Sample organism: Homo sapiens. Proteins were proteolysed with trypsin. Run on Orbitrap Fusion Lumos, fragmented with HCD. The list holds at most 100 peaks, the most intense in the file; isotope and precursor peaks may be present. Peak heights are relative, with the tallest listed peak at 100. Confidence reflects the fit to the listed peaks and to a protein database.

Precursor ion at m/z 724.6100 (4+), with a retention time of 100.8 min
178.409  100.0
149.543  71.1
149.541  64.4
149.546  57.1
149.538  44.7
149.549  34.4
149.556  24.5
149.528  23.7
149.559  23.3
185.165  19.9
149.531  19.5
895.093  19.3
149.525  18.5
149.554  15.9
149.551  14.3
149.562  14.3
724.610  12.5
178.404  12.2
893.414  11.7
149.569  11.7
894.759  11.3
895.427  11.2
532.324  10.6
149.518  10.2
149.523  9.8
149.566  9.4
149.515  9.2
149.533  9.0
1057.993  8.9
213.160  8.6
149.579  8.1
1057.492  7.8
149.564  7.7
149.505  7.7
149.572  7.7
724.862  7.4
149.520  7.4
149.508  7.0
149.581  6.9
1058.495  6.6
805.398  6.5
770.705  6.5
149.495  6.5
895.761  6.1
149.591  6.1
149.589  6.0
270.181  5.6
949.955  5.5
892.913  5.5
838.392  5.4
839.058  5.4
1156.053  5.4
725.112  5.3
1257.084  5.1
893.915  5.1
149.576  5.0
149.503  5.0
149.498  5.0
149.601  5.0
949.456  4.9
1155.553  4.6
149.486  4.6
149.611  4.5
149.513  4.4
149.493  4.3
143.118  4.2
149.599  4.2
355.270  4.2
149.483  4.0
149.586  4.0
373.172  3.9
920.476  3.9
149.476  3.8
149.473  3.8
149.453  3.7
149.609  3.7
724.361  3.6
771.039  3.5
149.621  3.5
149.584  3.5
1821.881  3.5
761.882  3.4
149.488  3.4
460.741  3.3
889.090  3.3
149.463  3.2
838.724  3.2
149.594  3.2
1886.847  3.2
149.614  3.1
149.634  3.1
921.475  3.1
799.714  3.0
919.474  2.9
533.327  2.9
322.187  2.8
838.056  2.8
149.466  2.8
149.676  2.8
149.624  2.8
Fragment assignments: none
ID: unidentified